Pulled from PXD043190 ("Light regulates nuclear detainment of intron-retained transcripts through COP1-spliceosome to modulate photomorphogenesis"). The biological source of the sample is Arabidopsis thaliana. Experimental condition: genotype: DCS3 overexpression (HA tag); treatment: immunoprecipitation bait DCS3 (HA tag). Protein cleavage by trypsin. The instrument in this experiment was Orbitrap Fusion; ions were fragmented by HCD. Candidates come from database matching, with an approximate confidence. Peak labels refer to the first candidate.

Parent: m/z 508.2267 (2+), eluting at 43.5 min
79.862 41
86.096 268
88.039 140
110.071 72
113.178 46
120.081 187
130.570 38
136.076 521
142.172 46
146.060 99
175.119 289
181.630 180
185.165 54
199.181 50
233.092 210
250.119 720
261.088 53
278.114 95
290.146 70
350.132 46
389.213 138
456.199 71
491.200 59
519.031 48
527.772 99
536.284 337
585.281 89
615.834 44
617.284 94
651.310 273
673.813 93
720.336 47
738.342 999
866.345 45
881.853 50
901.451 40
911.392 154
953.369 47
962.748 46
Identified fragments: {"738.342": "y6", "250.119": "a2", "136.076": "Imm-Y", "536.284": "y4", "175.119": "y1", "651.310": "y5", "120.081": "Imm-F", "88.039": "Imm-D", "389.213": "y3", "278.114": "b2", "290.146": "y2", "261.088": "b2-NH3", "720.336": "y6-H2O", "350.132": "internal SDF"}
Best hit: NYSDFVDR
Est. probability: 99%
Modifications: none
Chemical formula: C44H62N12O16
Bonds covered: 6 of 7
Observed mass: 1014.439 Da
Order not fixed by the main ion series: N1-Y2